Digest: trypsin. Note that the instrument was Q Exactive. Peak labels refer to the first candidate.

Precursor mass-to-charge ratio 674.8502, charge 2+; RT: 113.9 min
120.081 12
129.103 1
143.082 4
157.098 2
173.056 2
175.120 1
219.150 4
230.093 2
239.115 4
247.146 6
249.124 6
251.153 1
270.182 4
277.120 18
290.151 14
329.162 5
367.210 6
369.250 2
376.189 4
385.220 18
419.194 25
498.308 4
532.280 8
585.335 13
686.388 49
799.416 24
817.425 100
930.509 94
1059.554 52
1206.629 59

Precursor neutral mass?
The calculation (m/z − 1.00728) × 2 returns 1347.686 Da.

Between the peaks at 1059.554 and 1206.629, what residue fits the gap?
A gap of 147.075 fits phenylalanine (F), residue mass 147.068.

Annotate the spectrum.
y3 at 385.22, y4 at 498.31, y5 at 585.34, y6 at 686.39, y7 at 817.43, y8 at 930.51, y9 at 1059.55, y10 at 1206.63, b1 at 143.08, b2 at 290.15, b3 at 419.19, b4 at 532.28, y1-18 at 129.10, y3-18 at 367.21, y7-18 at 799.42, int. HT at 239.12, int. FE-28 at 249.12, int. LH at 251.15, int. FE at 277.12, imm. F at 120.08

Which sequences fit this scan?
(+43.01)-VFELMTSLHTK
How sure: highly likely

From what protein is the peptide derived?
Proteasome activator complex subunit 1 (PSME1, Q06323), residues 156 to 166.